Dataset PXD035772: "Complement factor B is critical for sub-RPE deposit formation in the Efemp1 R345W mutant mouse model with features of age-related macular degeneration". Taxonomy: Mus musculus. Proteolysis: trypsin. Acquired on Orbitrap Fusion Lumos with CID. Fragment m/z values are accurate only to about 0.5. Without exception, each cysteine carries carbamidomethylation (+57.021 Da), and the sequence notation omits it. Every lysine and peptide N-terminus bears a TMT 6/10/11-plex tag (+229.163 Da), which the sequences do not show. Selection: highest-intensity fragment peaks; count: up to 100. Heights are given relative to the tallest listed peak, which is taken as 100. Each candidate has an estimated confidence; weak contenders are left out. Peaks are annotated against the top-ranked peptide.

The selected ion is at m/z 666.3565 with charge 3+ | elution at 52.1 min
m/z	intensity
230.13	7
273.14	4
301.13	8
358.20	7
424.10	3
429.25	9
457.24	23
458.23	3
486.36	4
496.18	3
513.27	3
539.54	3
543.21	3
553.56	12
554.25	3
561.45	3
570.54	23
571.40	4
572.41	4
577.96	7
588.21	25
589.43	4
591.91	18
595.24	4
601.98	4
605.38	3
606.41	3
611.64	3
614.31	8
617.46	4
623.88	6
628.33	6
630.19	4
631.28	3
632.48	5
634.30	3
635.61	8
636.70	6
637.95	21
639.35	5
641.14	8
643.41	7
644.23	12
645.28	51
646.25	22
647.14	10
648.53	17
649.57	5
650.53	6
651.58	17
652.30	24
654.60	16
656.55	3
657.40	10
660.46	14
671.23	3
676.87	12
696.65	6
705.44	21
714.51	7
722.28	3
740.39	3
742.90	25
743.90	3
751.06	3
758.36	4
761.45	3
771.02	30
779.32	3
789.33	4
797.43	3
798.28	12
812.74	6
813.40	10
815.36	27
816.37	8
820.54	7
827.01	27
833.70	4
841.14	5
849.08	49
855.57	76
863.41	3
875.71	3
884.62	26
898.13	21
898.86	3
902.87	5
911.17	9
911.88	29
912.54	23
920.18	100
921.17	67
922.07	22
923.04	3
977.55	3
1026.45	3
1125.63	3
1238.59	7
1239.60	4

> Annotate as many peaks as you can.
y5 (513.27); y6 +G (570.54); y8 +ST (758.36); y9 +G (815.36); y10++ +R (486.36); y14++ (676.87); y16++ +MG (771.02); y17++ +V (820.54); y18++ +G (849.08); b1 +A (301.13); b2 +G (358.20); b3 +V (457.24); b4 +M (588.21); b5 +G (645.28); b8 +PP[+15.9949]G (912.54); b9 +N (1026.45); b10++ +R (591.91); b14++ (742.90); b16++ +PA (827.01); b18++ +GI (911.88); y8-H2O (740.39); a3 (429.25); y15++ or b13-H2O++ (705.44); b17++ or b7 (855.57); p-H2O+++ (660.46); b3 iso1 (458.23); y6 iso1 (571.40); b5 iso1 (646.25); y9 iso1 (816.37)

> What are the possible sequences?
AGVMGPP[+15.9949]GNRGSTGPAGIR
Est. probability: 0.95
Could also be: n/a

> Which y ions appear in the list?
y5, y6, y8, y9, y10, y14, y16, y17 and y18.

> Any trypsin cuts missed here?
1 missed: after R10.